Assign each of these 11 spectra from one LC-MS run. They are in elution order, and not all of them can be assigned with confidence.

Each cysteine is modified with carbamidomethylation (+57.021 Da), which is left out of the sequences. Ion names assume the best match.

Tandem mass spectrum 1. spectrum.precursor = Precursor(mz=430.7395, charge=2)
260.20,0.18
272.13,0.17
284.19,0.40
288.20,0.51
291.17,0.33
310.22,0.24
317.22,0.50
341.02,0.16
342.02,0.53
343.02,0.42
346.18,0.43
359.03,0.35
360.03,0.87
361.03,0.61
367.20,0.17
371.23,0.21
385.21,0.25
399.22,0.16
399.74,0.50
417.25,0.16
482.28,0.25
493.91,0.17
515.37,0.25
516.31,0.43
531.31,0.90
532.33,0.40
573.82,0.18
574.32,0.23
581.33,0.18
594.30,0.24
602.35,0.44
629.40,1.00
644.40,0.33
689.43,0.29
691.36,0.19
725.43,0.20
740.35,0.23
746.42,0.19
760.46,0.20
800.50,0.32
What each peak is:
ion	m/z
y2	260.20
y3	317.22
y5	531.31
y6	644.40
Sequence: ESLVDGIK 65%

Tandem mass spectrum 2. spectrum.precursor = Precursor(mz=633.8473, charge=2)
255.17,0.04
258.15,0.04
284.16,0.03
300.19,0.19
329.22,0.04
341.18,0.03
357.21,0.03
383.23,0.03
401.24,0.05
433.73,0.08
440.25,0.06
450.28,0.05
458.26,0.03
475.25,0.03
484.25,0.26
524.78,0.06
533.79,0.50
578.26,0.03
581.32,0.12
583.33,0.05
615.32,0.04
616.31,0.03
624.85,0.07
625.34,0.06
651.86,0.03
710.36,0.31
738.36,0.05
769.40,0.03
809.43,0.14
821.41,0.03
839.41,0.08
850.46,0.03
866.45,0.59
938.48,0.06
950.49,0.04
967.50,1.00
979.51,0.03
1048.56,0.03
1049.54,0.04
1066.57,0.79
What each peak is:
ion	m/z
y3	450.28
y4	581.32
y5	710.36
y6	809.43
y7	866.45
y7²⁺	433.73
y8	967.50
y8²⁺	484.25
y9	1066.57
y9²⁺	533.79
b3	300.19
b4	401.24
b5	458.26
y8-H2O²⁺	475.25
y9-H2O	1048.56
y9-NH3	1049.54
y9-H2O²⁺	524.78
b4-H2O	383.23
b5-H2O	440.25
precursor-H2O²⁺	624.85
precursor-NH3²⁺	625.34
int(VTG)	258.15
int(VVTG)	357.21
Sequence: TVVTGVEMFRK 99%
Modified residues: none; Chemical formula: C56H95N15O16S; Error: -0.1 ppm; Matched intensity: 87%; Residues the ladder does not order: T1-V2, F9-K11

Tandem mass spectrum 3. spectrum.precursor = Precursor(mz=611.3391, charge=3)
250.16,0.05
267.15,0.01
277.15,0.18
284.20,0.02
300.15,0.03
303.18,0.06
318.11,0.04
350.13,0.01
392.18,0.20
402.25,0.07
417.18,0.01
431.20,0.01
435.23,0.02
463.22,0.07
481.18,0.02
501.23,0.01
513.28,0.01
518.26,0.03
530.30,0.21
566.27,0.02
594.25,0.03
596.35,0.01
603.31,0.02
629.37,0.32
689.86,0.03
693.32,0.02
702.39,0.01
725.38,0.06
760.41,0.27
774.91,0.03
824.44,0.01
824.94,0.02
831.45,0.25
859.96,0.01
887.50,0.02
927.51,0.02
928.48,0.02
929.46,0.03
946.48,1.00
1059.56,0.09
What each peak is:
ion	m/z
y7	702.39
y9	887.50
y14²⁺	689.86
y15²⁺	725.38
y16²⁺	774.91
y17²⁺	824.44
y18²⁺	859.96
b3	284.20
y17²⁺ iso1	824.94
Sequence: IAVVAGYGDVGKGSAQALR 90%
Modified residues: none; Chemical formula: C80H134N24O25; Error: +0.1 ppm; Matched intensity: 6%; Residues the ladder does not order: G6-V10, G11-K12, G13-R19
Probable co-eluting peptide: YLDAMVQVQR (2+), giving b2 277.15, y2 303.18, b3 392.18, y3 402.25, b4 463.22, y4 530.30, y5 629.37, y6 760.41, y7 831.45, y8 946.48, y9 1059.56

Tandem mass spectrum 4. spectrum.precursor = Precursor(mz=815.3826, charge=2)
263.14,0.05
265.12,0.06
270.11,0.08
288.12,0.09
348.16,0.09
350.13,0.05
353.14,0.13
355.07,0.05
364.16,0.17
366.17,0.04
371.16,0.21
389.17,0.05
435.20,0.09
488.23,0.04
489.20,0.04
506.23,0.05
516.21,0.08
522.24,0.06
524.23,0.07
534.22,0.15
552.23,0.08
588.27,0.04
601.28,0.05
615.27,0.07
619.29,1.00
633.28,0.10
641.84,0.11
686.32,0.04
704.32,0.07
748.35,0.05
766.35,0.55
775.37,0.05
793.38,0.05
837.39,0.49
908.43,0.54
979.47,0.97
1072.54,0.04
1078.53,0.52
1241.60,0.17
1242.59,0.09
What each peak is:
ion	m/z
y3	364.16
y4	435.20
y5	522.24
y6	619.29
y7	766.35
y8	837.39
y9	908.43
y10	979.47
y11	1078.53
y12	1241.60
b3	288.12
b4	389.17
b5	552.23
b8	793.38
y6-H2O	601.28
b3-H2O	270.11
b4-H2O	371.16
b5-H2O	534.22
b6-H2O	633.28
b7-H2O	704.32
a5	524.23
int(YV)	263.14
int(TY)	265.12
int(TTY-H2O)	348.16
int(TTY)	366.17
Sequence: GETTYVAAAFPSACGK 99%
Modified residues: only the fixed ones; Chemical formula: C71H108N18O24S; Error: +0.1 ppm; Matched intensity: 86%; Residues the ladder does not order: G1-T3, C14-K16

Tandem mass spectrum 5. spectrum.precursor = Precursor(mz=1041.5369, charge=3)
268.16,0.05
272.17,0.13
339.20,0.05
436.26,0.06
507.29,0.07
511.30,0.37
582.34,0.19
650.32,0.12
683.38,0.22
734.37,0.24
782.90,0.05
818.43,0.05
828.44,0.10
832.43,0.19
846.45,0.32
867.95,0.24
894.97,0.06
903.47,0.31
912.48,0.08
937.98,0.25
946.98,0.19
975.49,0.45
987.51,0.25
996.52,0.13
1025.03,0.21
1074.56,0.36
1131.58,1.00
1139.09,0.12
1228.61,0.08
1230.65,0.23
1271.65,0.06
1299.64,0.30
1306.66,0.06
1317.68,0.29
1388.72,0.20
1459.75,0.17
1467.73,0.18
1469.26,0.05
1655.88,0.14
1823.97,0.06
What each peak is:
ion	m/z
y2	272.17
y5	511.30
y6	582.34
y7	683.38
y8	846.45
y9	975.49
y10	1074.56
y11	1131.58
y12	1230.65
y13	1317.68
y14	1388.72
y15	1459.75
y17	1655.88
y17²⁺	828.44
y19	1823.97
y19²⁺	912.48
y30²⁺	1469.26
b12	1228.61
b13	1299.64
b13²⁺	650.32
b15	1467.73
b15²⁺	734.37
b16²⁺	782.90
b17²⁺	832.43
b18²⁺	867.95
b19²⁺	903.47
b20²⁺	946.98
b21²⁺	996.52
b22²⁺	1025.03
b24²⁺	1139.09
b27²⁺	1306.66
b20-H2O²⁺	937.98
b21-H2O²⁺	987.51
a13	1271.65
int(APV)	268.16
int(APVA)	339.20
int(PAPVA)	436.26
int(PAPVAA)	507.29
Sequence: GQGPETTIVHHAAPAPVAASVGVEYTAPAAPR 99%
Modified residues: none; Chemical formula: C138H216N40O43; Error: -1.8 ppm; Matched intensity: 99%; Residues the ladder does not order: G1-Q2, G3-A12, P14-A15, P28-A30, P31-R32

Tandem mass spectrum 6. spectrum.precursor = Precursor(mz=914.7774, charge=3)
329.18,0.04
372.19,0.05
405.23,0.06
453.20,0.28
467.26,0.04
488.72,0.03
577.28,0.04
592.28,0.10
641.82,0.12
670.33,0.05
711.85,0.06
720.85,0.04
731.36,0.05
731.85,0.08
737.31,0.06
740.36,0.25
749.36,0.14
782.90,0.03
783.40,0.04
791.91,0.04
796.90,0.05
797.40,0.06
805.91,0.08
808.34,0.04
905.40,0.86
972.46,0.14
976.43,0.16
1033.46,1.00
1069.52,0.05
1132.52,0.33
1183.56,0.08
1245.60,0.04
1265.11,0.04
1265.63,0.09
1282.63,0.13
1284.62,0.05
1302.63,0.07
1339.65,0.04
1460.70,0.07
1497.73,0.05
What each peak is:
ion	m/z
y3	405.23
y5	577.28
y6	737.31
y7	808.34
y8	905.40
y8²⁺	453.20
y9	976.43
y9²⁺	488.72
y10	1033.46
y11	1132.52
y12	1245.60
y13	1302.63
y15	1460.70
y25²⁺	1265.11
b4	372.19
b9	972.46
b10	1069.52
b11	1183.56
b11²⁺	592.28
b12	1282.63
b12²⁺	641.82
b13	1339.65
b13²⁺	670.33
b14²⁺	720.85
b15²⁺	749.36
b16²⁺	805.91
b5-H2O	467.26
b14-H2O²⁺	711.85
b15-H2O²⁺	740.36
b16-H2O²⁺	796.90
b16-NH3²⁺	797.40
int(GTGL)	329.18
Sequence: NVGTLDKEDPNVGTGLVGAPACGDVMR 99%
Modified residues: only the fixed ones; Chemical formula: C113H188N34O41S2; Error: -0.3 ppm; Matched intensity: 92%; Residues the ladder does not order: N1-V2, G3-T4, L5-D9, G23-D24, V25-R27

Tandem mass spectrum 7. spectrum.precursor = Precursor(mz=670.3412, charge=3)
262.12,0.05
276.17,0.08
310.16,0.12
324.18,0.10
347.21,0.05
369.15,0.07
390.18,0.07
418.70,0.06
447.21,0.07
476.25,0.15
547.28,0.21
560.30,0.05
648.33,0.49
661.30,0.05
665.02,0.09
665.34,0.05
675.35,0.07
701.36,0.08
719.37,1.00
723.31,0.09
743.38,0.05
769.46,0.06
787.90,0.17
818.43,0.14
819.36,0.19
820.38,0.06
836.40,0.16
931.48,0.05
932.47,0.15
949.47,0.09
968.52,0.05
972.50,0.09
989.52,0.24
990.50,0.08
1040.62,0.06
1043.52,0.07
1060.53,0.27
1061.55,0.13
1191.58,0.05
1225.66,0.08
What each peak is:
ion	m/z
y2	276.17
y3	347.21
y4	476.25
y5	547.28
y6	648.33
y7	719.37
y8	818.43
y9	932.47
y10	989.52
y11	1060.53
b2	262.12
b3	390.18
b6	723.31
b7	836.40
b8	949.47
b11	1191.58
y7-H2O	701.36
y11-NH3	1043.52
b7-NH3	819.36
b8-H2O	931.48
Sequence: NFQGFELIAGNVATAEATR 99%
Modified residues: none; Chemical formula: C88H137N25O29; Error: +0.2 ppm; Matched intensity: 70%; Residues the ladder does not order: N1-F2, G4-E6, T18-R19

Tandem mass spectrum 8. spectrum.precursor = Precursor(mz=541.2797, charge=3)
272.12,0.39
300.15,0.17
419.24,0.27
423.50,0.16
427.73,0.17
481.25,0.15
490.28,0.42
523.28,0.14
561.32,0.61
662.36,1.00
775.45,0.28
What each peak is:
ion	m/z
y3	419.24
y4	490.28
y5	561.32
y6	662.36
y7	775.45
b3	272.12
int(IAD)	300.15
Sequence: DGVIADFEITAAMLR 90%
Modified residues: none; Chemical formula: C71H116N18O23S; Error: -0.5 ppm; Matched intensity: 83%; Residues the ladder does not order: D1-V3, I4-E8, M13-R15

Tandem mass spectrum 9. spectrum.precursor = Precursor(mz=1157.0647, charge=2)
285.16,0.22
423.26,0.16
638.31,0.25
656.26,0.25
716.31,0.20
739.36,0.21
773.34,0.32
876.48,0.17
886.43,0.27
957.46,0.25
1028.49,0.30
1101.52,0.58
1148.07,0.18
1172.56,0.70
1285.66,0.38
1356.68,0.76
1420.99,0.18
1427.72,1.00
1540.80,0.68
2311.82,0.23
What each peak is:
ion	m/z
y5	638.31
y6	739.36
y9	1101.52
y10	1172.56
y11	1285.66
y12	1356.68
y14	1540.80
b8	773.34
b9	886.43
b10	957.46
b11	1028.49
b15	1427.72
b7-H2O	656.26
precursor-H2O²⁺	1148.07
Sequence: GLSGDDEVIAALASQFTQAEYK 90%
Modified residues: none; Chemical formula: C101H157N25O37; Error: -1.0 ppm; Matched intensity: 84%; Residues the ladder does not order: G1-V8, S14-Q15, Q18-K22

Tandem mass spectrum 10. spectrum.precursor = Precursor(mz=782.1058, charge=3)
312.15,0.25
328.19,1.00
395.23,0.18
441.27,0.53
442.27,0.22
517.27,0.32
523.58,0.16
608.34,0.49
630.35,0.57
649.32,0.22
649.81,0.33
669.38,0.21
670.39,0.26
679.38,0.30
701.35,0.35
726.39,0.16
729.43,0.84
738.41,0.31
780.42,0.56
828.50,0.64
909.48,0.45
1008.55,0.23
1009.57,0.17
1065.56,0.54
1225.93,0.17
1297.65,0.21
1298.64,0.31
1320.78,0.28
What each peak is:
ion	m/z
y3	395.23
y6	608.34
y7	679.38
y8	780.42
y9	909.48
y10	1008.55
y11	1065.56
y15²⁺	738.41
b3	328.19
b4	441.27
b6	669.38
Sequence: DVLLLDVTPLSLGVETAGGVFTK 99%
Modified residues: none; Chemical formula: C107H178N24O34; Error: +0.8 ppm; Matched intensity: 47%; Residues the ladder does not order: D1-L3, L5-D6, V7-T8, P9-L12, G18-V20, F21-K23

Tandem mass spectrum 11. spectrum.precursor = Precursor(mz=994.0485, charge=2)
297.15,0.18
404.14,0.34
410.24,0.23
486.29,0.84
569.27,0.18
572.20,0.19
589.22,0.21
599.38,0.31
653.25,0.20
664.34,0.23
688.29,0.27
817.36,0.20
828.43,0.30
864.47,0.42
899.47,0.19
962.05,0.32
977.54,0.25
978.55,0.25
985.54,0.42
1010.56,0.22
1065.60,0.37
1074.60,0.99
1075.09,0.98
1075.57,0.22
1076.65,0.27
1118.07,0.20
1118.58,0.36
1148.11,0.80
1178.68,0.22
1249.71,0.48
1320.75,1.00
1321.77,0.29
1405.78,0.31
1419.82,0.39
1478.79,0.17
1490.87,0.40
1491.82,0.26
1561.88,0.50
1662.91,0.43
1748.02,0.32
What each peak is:
ion	m/z
y5	664.34
y7	864.47
y8	977.54
y12	1405.78
b5	410.24
b11	1010.56
precursor-CH4SO²⁺	962.05
precursor-NH3²⁺	985.54
Sequence: LPAGATATDLVLTVTQM[+15.9949]LR 90%
Modified residues: oxidation on M17; Chemical formula: C86H151N23O28S; Error: +0.2 ppm; Matched intensity: 16%; Residues the ladder does not order: L1-A5, T6-A7, T8-V11, T13-V14, T15-R19
Probable co-eluting peptide: GQSSNDVFPTAMSVAAVAAITEHVLPELK (3+), giving y4 486.29, b6 589.22, y5 599.38, b7 688.29, y9 1065.60, y10 1178.68, y11 1249.71, y12 1320.75

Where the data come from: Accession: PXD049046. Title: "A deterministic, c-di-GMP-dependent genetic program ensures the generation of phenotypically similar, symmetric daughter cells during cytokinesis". The biological source of the sample is Myxococcus xanthus. Sample conditions: material: cells; treatment: biotin 100 µM and cephalexin 35 µg/ml; time: 4 h; medium: 1% CTT liquid medium; extract: streptavidin enrichment of biotinylated proteins, on-bead tryptic digest. Proteolysis: trypsin. The spectra come from Orbitrap Exploris 480, and fragmentation was by HCD.